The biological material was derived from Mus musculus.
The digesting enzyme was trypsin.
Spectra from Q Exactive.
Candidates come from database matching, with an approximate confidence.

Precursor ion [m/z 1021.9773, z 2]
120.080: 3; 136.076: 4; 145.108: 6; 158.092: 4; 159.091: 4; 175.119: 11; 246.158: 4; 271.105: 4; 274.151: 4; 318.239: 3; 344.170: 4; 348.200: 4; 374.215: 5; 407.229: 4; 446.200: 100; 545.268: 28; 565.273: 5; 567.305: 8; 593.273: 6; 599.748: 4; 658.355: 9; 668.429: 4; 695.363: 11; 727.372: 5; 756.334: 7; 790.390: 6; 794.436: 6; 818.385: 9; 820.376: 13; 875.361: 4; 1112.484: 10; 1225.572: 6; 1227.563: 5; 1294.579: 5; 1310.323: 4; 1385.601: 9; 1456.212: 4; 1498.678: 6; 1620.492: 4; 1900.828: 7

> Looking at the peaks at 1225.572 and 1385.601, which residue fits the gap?
Subtraction gives 160.029, which matches the residue mass of cysteine (C) with carbamidomethylation (160.031).

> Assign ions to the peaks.
- 175.119: y1
- 820.376: y6
- 1112.484: y8
- 1225.572: y9
- 1385.601: y10
- 1498.678: y11
- 274.151: b1
- 446.200: b3
- 545.268: b4
- 658.355: b5
- 818.385: b6
- 158.092: y1-NH3
- 344.170: y2-NH3
- 246.158: a1
- 790.390: a6
- 136.076: imm(Y)
- 159.091: imm(W)
- 145.108: whole tag

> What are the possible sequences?
[iTRAQ4plex]-EGDVLC[Carbamidomethyl]IYEAEMQWR
Match confidence: 99%

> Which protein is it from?
NADH dehydrogenase [ubiquinone] 1 beta subcomplex subunit 10 (Ndufb10, Q9DCS9), residues 79 to 93.

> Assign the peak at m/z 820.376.
The peak at m/z 820.376 is y6: the last 6 residues (AEMQWR), charge 1+.

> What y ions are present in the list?
y1, y6, y8, y9, y10 and y11.